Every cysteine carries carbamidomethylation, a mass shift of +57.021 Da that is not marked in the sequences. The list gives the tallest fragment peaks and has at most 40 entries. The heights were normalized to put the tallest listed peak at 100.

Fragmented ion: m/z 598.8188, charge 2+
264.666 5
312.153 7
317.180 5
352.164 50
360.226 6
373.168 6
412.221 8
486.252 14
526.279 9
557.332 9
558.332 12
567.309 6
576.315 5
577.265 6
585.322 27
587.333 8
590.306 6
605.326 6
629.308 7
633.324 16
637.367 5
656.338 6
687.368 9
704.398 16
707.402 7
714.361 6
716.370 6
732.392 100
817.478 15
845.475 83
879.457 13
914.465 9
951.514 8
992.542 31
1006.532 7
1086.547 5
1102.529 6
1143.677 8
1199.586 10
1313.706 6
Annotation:
y2	352.16
b3	373.17
b4	486.25
b5	585.32
b6	732.39
b7	845.48
b8	992.54
b5-H2O	567.31
a5	557.33
a6	704.40
a7	817.48
prec-NH3^2	590.31
internal LVF	360.23
Putative IDs:
#1 KEDLVFIFW [high, 99%]
Modified residues: none
Chemical formula: C61H85N11O14
Monoisotopic mass: 1195.6277 Da
Precursor error: -3.9 ppm
Matched intensity: 64%
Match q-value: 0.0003
Specificity: one end was not made by the enzyme
Residues whose order the peaks leave open: K1-D3

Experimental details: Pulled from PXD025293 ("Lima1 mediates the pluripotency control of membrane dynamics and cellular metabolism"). The analysed material came from Mus musculus. The sample: treatment: proximity-dependent biotinylation of Lima1 interactors; extract: anti-biotin antibody enrichment of biotinylated peptides. Digestion enzyme: trypsin. Spectra from timsTOF Pro. Multiply charged fragments may be listed at their singly charged m/z, since the data were charge-deconvoluted.